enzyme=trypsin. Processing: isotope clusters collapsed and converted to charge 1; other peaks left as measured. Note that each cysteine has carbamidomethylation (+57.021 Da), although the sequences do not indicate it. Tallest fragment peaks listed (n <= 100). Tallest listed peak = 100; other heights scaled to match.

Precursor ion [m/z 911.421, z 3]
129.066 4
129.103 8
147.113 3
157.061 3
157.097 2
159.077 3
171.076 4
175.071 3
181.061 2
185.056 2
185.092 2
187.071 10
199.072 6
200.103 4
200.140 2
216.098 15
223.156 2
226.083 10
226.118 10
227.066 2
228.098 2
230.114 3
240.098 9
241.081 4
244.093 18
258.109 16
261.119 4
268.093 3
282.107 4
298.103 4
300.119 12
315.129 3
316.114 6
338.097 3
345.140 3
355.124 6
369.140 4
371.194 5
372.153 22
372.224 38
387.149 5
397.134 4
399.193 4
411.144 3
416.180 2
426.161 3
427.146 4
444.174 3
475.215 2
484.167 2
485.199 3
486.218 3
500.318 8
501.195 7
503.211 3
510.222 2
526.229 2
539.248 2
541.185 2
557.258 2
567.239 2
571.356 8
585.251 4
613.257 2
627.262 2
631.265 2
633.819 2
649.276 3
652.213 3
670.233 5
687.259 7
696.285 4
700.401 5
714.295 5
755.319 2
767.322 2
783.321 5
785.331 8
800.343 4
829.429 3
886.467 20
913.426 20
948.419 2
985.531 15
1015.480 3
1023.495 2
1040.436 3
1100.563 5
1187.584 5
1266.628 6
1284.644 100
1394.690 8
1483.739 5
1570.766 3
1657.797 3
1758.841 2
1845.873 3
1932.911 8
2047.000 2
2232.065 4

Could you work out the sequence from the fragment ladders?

Given a precursor m/z of 911.421 and a charge of 3+, the neutral mass equals 2731.241 Da.

We read the y series from the C-terminus, starting from water plus a proton (19.018):
y1 147.113: +128.095 = K
y3 372.224: +225.111 = a mass that would fit P + Q
y4 500.318: +128.094 = K
y5 571.356: +71.038 = A
y6 700.401: +129.045 = E
y7 829.429: +129.028 = E
y8 886.467: +57.038 = G
y9 985.531: +99.064 = V
y10 1100.563: +115.032 = D
y11 1187.584: +87.021 = S
y12 1284.644: +97.060 = P
y14 1483.739: +199.095 = a mass that would fit A + Q
y15 1570.766: +87.027 = S
y16 1657.797: +87.031 = S
y17 1758.841: +101.044 = T
y18 1845.873: +87.032 = S
y19 1932.911: +87.038 = S
y ion 2232.065: +299.154 = a mass that would fit L/I + W
MH+ - last y ion: 500.18 = a gap, left open

Reading from the N-terminal end, the b series starts at a proton (1.007):
b2 244.093: +243.086 = a mass that would fit D + Q, or E + N, or G + W
b3 372.153: +128.060 = Q
b4 501.195: +129.042 = E
b ion 687.259: +186.064 = a mass that would fit W, or A + D, or E + G
b ion 800.343: +113.084 = L/I

So far the sequence reads [243.086 Da]QE[186.064 Da]LSSTSS[199.095 Da]PSDVGEEAK[225.111 Da]K, with masses in place of the unread parts. L stands for leucine or isoleucine, which have the same mass.

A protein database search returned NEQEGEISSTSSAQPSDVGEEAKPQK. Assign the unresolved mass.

NE weighs 243.086, for the gap of 243.086.
GE weighs 186.064, for the gap of 186.064.
AQ weighs 199.096, for the gap of 199.095.
PQ weighs 225.111, for the gap of 225.111.
The peptide's calculated mass is 2731.242 Da.

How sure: almost certain, 99%
Fragment annotation: y(1) +K = 147.113, y(3) +PQ = 372.224, y(4) +K = 500.318, y(5) +A = 571.356, y(6) +E = 700.401, y(7) +E = 829.429, y(8) +G = 886.467, y(9) +V = 985.531, y(10) +D = 1100.563, y(11) +S = 1187.584, y(12) +P = 1284.644, y(14) +AQ = 1483.739, y(15) +S = 1570.766, y(16) +S = 1657.797, y(17) +T = 1758.841, y(18) +S = 1845.873, y(19) +S = 1932.911, y(20)(2+) +I = 1023.495, y(22) +GE = 2232.065, b(2) +NE = 244.093, b(3) +Q = 372.153, b(4) +E = 501.195, b(6) +GE = 687.259, b(7) +I = 800.343, y(1)-18 = 129.103, y(12)-18 = 1266.628, y(12)-18(2+) = 633.819, y(13)-18 = 1394.690, b(2)-18 = 226.083, b(2)-17 = 227.066, b(3)-17 = 355.124, b(4)-17 = 484.167, b(5)-17 = 541.185, b(6)-17 = 670.233, b(7)-17 = 783.321, a(2) = 216.098, int(SS-18) = 157.061, int(VG) = 157.097, int(SA) = 159.077, int(SS) = 175.071, int(PS) = 185.092, int(EG) = 187.071, int(AQ) = 200.103, int(AK) = 200.140, int(QP) = 226.118, int(EQ-28) = 230.114, int(EQ-18) = 240.098, int(EQ) = 258.109, int(PSD-18) = 282.107, int(EGE-18) = 298.103, int(PSD) = 300.119, int(QEG) = 315.129, int(EGE) = 316.114, int(EQE-18) = 369.140, int(EQE) = 387.149, int(EQEG) = 444.174, int(PSDVGE) = 585.251